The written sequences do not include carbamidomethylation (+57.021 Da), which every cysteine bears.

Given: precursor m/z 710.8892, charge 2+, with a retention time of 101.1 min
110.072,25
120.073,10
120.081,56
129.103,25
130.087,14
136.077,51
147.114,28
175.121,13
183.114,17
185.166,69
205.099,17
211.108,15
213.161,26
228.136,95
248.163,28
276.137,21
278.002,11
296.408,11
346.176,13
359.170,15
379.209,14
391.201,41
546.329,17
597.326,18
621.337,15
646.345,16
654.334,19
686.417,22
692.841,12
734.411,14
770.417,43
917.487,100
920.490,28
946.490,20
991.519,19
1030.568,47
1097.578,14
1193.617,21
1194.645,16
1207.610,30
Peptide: LNYIFSHAQVTK
Chance of being right: 99%
Molecular formula: C66H101N17O18 | Error: +9.0 ppm | Intensity explained: 61% | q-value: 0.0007 | Protein match: Acetyl-CoA carboxylase 1 (ACACA, Q13085) | Residues: 1025-1036 | Protein's organism: Homo sapiens | Precursor neutral mass: 1419.764 Da | Specificity: one end was not made by the enzyme | Order taken from the database: S6-H7, Q9-V10
Ion assignments: 147.114 -> y_1+, 248.163 -> y_2+, 546.329 -> y_5+, 770.417 -> y_7+, 917.487 -> y_8+, 1030.568 -> y_9+, 1193.617 -> y_10+, 597.326 -> y_10++, 654.334 -> y_11++, 228.136 -> b_2+, 391.201 -> b_3+, 946.490 -> b_8+, 129.103 -> y_1-H2O+, 130.087 -> y_1-NH3+, 211.108 -> b_2-NH3+, 110.072 -> imm(H), 120.081 -> imm(F), 136.077 -> imm(Y)

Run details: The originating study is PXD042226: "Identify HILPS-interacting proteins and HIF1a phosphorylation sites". This one is from Homo sapiens. Sample conditions: material: RNA pull-down eluate; treatment: bait: biotinylated sense HILPS RNA. Enzymatic digestion was performed using trypsin. Instrument: Q Exactive (fragmentation by HCD).